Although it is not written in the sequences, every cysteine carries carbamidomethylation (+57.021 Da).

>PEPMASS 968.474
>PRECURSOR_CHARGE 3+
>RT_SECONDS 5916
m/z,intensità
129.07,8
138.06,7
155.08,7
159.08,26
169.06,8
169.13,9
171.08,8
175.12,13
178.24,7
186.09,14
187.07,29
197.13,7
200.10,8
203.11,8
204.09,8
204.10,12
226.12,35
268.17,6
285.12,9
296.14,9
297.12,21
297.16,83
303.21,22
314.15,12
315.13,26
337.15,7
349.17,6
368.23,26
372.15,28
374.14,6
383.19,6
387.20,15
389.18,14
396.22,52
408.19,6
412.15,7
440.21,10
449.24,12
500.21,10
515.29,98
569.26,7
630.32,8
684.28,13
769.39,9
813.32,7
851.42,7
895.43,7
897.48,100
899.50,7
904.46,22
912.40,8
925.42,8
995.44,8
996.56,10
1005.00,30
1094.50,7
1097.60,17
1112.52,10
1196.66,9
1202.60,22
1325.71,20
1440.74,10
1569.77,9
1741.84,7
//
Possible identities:
* DAQGQPQAVPVAGDEN(deam)EVTVPGLDPDRK 99%
Formula: C122H195N35O47
Theoretical neutral mass: 2902.3945 Da
Bond coverage: 16 of 27
From protein: Tenascin-X (TNXB, P22105)
Residues: 1297-1324
Organism: Homo sapiens
Neutral mass: 2902.400 Da
Order not shown by the fragments: D1-A2, P6-V9, P10-A12, G13-D14, P21-L23, P25-D26, R27-K28
Assignments:
- 129.07: int(AG)
- 155.08: int(PG)
- 159.08: a2
- 169.06: b2-H2O
- 169.13: int(VP-CO)
- 186.09: int(QG)
- 187.07: b2
- 197.13: int(VP)
- 200.10: int(AQ)
- 226.12: int(QP)
- 268.17: int(AVP)
- 297.12: b3-H2O
- 297.16: int(PQA)
- 303.21: y2
- 314.15: int(QGQ)
- 315.13: b3
- 372.15: b4
- 383.19: int(PGLD)
- 396.22: int(PQAV)
- 440.21: int(PVAGD)
- 449.24: y8(2+)
- 500.21: b5
- 515.29: y4
- 569.26: int(PVAGDE)
- 630.32: y5
- 895.43: b9
- 897.48: y8
- 996.56: y9
- 1005.00: y19(2+)
- 1097.60: y10
- 1196.66: y11
- 1202.60: y23(2+)
- 1325.71: y12
- 1440.74: y13
- 1569.77: y14
- 1741.84: y16

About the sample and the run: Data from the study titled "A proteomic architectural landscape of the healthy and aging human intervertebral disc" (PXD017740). Sample source (organism): Homo sapiens. Experimental condition: material: intervertebral disc; extract: 4M guanidine hydrochloride extract, tryptic peptides; fraction: high pH reversed-phase fraction 2. Digestion protease: trypsin. The fragmentation method was HCD, and the measurements were made on Orbitrap Fusion Lumos.